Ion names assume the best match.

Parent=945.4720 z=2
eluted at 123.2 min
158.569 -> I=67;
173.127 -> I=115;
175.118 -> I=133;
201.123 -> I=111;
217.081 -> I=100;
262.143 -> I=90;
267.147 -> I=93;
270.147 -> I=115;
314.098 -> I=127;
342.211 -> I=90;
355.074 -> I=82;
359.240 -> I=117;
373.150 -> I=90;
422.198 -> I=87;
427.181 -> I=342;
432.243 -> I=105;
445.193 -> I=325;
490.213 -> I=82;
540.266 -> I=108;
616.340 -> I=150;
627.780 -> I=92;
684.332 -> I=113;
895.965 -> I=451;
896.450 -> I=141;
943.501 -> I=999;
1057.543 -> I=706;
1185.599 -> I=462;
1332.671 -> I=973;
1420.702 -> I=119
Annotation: y1 +R 175.118, y3 +AI 359.240, y5 +QE 616.340, y8 +PMV 943.501, y9 +N 1057.543, y10 +Q 1185.599, y11 +F 1332.671, b4 445.193, y3-17 342.211, b4-18 427.181, b5-18 540.266, a2 201.123, DT internal 217.081
Call: IDDTIFQNPMVQEAIR (confidence 0.99)
Modifications: none
Chemical formula: C82H132N22O27S
Error: -3.1 ppm
Cleavages seen: 8 of 15
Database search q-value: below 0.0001
From protein: E3 ubiquitin-protein ligase XIAP (XIAP, P98170)
Position in protein: 366-381
Taxon: Homo sapiens
Observed mass: 1888.929 Da
Stretches of unproven order: I1-T4, P9-V11, Q12-E13, A14-I15

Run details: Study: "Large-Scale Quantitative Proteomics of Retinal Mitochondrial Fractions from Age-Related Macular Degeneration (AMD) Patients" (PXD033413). The sample was prepared from Homo sapiens. Conditions of this sample: material: retinal pigment epithelium, organelle-enriched fraction; clinical group: early AMD (Minnesota Grading System stage 2). The proteins had been digested by trypsin. Instrument: Orbitrap Fusion Lumos.